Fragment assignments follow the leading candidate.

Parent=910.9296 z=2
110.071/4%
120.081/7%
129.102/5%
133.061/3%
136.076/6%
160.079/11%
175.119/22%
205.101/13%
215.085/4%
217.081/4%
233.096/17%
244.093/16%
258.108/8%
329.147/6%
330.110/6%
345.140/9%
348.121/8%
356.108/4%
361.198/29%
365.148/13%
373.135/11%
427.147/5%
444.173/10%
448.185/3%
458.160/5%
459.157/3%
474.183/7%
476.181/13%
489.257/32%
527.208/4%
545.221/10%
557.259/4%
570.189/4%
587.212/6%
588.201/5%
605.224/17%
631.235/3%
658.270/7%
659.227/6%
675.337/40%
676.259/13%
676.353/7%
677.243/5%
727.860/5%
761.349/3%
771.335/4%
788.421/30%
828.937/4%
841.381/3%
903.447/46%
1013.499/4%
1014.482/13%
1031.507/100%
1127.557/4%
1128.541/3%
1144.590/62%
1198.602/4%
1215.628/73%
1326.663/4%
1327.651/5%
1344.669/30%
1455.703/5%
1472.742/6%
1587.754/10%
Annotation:
ion	m/z
y1 +R	175.119
y2 +W	361.198
y3 +Q	489.257
y4 +W	675.337
y5 +L	788.421
y6 +D	903.447
y7 +Q	1031.507
y8 +I	1144.590
y9 +A	1215.628
y10 +E	1344.669
y12 +DQ	1587.754
b2 +MT	233.096
b3 +D	348.121
b4 +Q	476.181
b5 +E	605.224
b6 +A	676.259
y7-H2O	1013.499
y7-NH3	1014.482
y8-NH3	1127.557
y9-NH3	1198.602
y10-H2O	1326.663
y10-NH3	1327.651
y11-NH3	1455.703
y11-H2O++	727.860
b2-H2O	215.085
b3-H2O	330.110
b4-NH3	459.157
b5-H2O	587.212
b5-NH3	588.201
b7-H2O	771.335
a2	205.101
a4	448.185
internal TD	217.081
internal DQ	244.093
internal QE	258.108
internal QEA	329.147
internal TDQ	345.140
internal DQE	373.135
internal DQEA	444.173
internal TDQE	474.183
Suggested sequence: MTDQEAIQDLWQWR at M+1
Certainty: 0.90
Molecular formula: C80H118N22O25S | Monoisotopic mass: 1818.8359 Da | Bonds covered: 12 of 13 | Precursor neutral mass: 1819.845 Da (M+1 peak)

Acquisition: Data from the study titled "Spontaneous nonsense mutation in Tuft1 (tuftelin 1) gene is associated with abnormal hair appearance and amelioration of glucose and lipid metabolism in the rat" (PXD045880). The specimen is from Rattus norvegicus. Sample conditions: strain: BXH6 recombinant inbred; material: liver; genotype: wild type. Digested with trypsin. Recorded with HCD fragmentation (instrument: Orbitrap Exploris 480).